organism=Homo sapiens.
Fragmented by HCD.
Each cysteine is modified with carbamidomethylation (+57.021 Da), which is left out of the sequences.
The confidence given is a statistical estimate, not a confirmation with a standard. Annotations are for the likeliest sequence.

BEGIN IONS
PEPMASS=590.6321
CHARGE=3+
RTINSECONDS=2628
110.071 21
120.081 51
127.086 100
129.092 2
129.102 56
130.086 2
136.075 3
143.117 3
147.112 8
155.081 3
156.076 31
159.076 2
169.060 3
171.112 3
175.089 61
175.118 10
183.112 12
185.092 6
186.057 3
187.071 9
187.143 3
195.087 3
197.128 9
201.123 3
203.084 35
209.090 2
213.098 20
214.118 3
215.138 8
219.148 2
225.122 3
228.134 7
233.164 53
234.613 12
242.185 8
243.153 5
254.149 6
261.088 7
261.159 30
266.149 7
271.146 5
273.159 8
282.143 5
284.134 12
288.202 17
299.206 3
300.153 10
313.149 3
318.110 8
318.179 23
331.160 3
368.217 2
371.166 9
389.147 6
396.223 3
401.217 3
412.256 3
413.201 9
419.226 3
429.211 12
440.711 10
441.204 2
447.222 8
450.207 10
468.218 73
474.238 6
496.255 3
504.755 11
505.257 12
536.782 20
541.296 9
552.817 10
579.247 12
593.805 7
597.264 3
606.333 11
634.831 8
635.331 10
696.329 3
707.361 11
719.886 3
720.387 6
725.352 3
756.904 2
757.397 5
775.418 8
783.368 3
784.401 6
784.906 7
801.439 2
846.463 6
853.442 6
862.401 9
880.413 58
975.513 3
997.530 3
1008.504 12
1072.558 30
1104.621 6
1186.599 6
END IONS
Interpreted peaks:
- y1, 156.076
- y2, 213.098
- y3, 284.134
- y4, 371.166
- y5, 468.218
- y5^2, 234.613
- y6, 597.264
- y7, 696.329
- y8, 783.368
- y9, 880.413
- y9^2, 440.711
- y10, 1008.504
- y10^2, 504.755
- y12^2, 634.831
- y14^2, 719.886
- y15^2, 784.401
- b2, 203.084
- b4, 389.147
- y2-H2O, 195.087
- y5-H2O, 450.207
- y6-H2O, 579.247
- y9-H2O, 862.401
- a2, 175.089
- int. GI-CO, 143.117
- int. SA, 159.076
- int. EG-H2O, 169.060
- int. GI, 171.112
- int. PS, 185.092
- int. EG, 187.071
- int. IF-CO, 233.164
- int. IK, 242.185
- int. ME, 261.088
- int. IF, 261.159
- int. EGI-H2O, 282.143
- int. EGI, 300.153
- int. PSAG, 313.149
- int. MEG, 318.110
- int. GIF, 318.179
- int. KPSV, 412.256
- int. PSVE, 413.201
- int. EGIF, 447.222
- immonium H, 110.071
- immonium F, 120.081
- y10^2 M+1, 505.257
- y12^2 M+1, 635.331
- y15^2 M+1, 784.906
Assignment: AMEGIFIKPSVEPSAGH
Reliability: confident
Molecular formula: C79H124N20O24S | Precursor mass error: -4.1 ppm | Share of listed intensity explained: 59% | Cleavages seen: 14 of 16 | Protein match: Stromal cell-derived factor 2-like protein 1 (SDF2L1, Q9HCN8) | Protein positions: 202-218 | Species: Homo sapiens | Measured neutral mass: 1768.874 Da | Order taken from the database: A1-M2, F6-I7